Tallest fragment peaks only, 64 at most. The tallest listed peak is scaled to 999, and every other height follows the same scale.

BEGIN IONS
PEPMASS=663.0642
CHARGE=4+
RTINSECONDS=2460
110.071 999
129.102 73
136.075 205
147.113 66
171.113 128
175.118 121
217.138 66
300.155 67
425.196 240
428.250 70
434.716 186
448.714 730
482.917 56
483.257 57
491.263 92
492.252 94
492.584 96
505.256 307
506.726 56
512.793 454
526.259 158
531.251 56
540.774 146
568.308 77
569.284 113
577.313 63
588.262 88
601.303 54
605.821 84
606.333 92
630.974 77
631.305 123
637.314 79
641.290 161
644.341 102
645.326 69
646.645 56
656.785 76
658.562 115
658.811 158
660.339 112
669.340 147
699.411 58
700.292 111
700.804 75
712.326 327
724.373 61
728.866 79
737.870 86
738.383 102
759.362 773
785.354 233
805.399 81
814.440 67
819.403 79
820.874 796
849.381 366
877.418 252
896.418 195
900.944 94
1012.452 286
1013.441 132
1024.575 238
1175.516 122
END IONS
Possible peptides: {"RGTESLDHLAGLSHYYHADTSYR": "99%"}
Elemental formula: C115H169N35O38; Calculated monoisotopic mass: 2648.2368 Da; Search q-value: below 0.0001; Observed mass: 2648.228 Da; Stretches of unproven order: R1-S5, L12-S13, T20-Y22
Ion assignments: {"immonium H": 110.07, "immonium Y": 136.08, "internal GL": 171.11, "y1": 175.12, "y7^2+": 425.20, "b8^2+": 448.71, "b14^3+": 492.25, "b14^3+ isotope": 492.58, "b9^2+": 505.26, "y8^2+": 506.73, "y4": 526.26, "b5": 531.25, "b10^2+": 540.77, "b11^2+": 569.28, "y9^2+": 588.26, "y16^3+": 630.97, "y16^3+ isotope": 631.31, "y5": 641.29, "b6": 644.34, "b17^3+": 646.65, "y10^2+": 656.79, "precursor-18^4+": 658.56, "precursor-17^4+": 658.81, "b13-18^2+": 660.34, "b13^2+": 669.34, "y6": 712.33, "b14-18^2+": 728.87, "b14^2+": 737.87, "b7": 759.36, "y13^2+": 785.35, "b15^2+": 819.40, "y14^2+": 820.87, "y7": 849.38, "y15^2+": 877.42, "b8": 896.42, "b16^2+": 900.94, "y8": 1012.45, "y9": 1175.52}

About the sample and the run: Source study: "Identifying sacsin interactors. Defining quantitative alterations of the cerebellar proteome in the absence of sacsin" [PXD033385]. Organisms in this study: Homo sapiens and Mus musculus. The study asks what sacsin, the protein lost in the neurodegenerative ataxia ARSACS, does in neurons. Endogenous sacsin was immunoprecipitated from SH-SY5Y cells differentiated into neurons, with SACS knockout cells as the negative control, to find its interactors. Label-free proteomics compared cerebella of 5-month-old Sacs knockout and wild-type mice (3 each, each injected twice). Conditions of this sample: strain: C57BL/6; material: cerebellum; genotype: wild type; extract: whole tissue lysate (8 M urea); method: Orbitrap Exploris 480. The proteins were cleaved with trypsin. Acquired with HCD fragmentation.